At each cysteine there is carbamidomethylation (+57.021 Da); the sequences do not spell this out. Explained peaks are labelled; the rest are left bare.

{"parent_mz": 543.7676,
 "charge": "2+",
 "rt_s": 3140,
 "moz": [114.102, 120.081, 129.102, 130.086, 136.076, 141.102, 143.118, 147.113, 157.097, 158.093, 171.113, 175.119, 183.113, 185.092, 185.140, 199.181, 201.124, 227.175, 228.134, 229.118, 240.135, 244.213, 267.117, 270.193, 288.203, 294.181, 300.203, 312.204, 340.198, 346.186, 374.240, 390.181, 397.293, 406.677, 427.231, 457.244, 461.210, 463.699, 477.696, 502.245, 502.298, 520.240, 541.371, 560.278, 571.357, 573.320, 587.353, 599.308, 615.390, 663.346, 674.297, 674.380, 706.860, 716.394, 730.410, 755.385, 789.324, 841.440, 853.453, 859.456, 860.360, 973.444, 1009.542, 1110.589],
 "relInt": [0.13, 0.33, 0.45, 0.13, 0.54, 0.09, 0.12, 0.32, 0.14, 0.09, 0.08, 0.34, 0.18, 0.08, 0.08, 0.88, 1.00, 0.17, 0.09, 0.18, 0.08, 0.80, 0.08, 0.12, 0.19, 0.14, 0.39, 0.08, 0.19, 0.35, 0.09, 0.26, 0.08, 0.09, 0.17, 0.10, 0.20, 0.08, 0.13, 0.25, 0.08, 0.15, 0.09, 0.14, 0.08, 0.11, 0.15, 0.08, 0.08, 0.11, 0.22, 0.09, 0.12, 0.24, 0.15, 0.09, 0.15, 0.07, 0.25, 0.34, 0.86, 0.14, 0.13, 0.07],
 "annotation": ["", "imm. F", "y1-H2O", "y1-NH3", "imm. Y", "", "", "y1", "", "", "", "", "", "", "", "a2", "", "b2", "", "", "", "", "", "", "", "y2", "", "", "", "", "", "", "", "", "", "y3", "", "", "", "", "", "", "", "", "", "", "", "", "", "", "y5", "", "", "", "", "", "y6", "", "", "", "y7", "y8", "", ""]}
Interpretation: IIADGCYFK [99%]
Modified residues: only the fixed ones
Chemical formula: C50H75N11O14S
Calculated monoisotopic mass: 1085.5216 Da
Precursor error: -0.8 ppm
Source protein: Ribosomal protein L10, putative (EHI_044810, C4LTA0)
Residues: 190-198
Measured neutral mass: 1085.521 Da
Order not fixed by the main ion series: G5-C6

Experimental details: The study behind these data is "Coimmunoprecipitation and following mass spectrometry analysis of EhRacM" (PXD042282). Taxon: Entamoeba histolytica HM-1:IMSS. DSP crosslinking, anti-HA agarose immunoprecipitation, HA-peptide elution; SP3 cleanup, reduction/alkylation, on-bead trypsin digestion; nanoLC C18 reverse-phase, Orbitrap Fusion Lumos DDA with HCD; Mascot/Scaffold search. Sample conditions: strain: HM-1:IMSS; material: trophozoites; genotype: empty vector (pEhEx-HA mock); treatment: DSP crosslinking; medium: BIS medium; extract: anti-HA co-immunoprecipitation eluate. Peptides were generated by digestion with trypsin. The instrument used was Orbitrap Fusion Lumos.